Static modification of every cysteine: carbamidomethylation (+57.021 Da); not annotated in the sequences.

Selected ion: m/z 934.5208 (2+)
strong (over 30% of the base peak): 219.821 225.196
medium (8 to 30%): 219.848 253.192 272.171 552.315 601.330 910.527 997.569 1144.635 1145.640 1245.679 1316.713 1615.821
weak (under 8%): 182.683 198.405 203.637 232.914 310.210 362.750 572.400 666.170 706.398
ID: [Delta:H(2)C(2)]-LLGNQATFSPIVTVEPR (probable, 85%); or anything else (outside chance, 15%)
Calculated monoisotopic mass: 1867.0203 Da | Bonds covered: 9 of 16 | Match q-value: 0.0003 | Precursor neutral mass: 1867.027 Da | Residues the ladder does not order: L1-L2, N4-Q5, P10-V12, T13-E15, P16-R17
Fragment assignments: {"a2": 225.196, "b2": 253.192, "y2": 272.171, "b3": 310.210, "b5": 552.315, "y5": 601.330, "b7-H2O": 706.398, "y8": 910.527, "y9": 997.569, "y10": 1144.635, "y10 isotope": 1145.640, "y11": 1245.679, "y12": 1316.713, "y15": 1615.821}

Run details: Cleaved with trypsin. The spectra come from Q Exactive HF, and fragmentation was by HCD.